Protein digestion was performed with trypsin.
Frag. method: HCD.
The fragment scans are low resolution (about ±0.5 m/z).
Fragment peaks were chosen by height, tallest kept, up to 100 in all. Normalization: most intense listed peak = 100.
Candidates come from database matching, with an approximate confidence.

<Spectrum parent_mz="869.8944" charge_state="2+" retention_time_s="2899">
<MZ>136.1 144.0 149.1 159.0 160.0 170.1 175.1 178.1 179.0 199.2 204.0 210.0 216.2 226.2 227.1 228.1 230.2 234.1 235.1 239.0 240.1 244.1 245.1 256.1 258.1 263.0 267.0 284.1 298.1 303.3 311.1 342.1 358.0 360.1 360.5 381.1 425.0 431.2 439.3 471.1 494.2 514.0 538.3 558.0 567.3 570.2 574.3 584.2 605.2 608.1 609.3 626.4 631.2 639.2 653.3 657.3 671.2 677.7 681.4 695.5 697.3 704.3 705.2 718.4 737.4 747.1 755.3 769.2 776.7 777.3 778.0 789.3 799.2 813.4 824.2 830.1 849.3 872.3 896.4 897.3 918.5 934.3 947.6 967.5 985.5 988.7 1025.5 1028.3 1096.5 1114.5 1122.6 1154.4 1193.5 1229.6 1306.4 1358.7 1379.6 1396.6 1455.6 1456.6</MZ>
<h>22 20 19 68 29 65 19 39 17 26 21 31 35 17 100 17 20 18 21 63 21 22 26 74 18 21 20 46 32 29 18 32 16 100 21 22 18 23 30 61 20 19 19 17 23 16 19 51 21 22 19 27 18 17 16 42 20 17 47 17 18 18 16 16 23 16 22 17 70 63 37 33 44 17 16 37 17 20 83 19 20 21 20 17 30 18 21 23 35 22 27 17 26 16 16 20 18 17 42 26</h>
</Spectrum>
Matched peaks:
245.1  y2-H2O
256.1  a2
263.0  y2
284.1  b2
360.1  y3
381.1  b3
431.2  y4
558.0  y10(2+)
639.2  y6-H2O
657.3  y6
776.7  y14(2+)
849.3  b7-H2O
872.3  y8
985.5  y9
1114.5  y10
1229.6  y11
1358.7  y12
1379.6  b12
1455.6  y13
1456.6  y13 M+1
Likeliest peptide: WPPEDEISKPEAPED
Match confidence: secure
Modified residues: none
Molecular formula: C77H111N17O29
Monoisotopic mass: 1737.7734 Da
Error: +0.5 ppm
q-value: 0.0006
Precursor neutral mass: 1737.774 Da
Termini: one end was not made by the enzyme
Order not shown by the fragments: S8-K9, P10-E11, E14-D15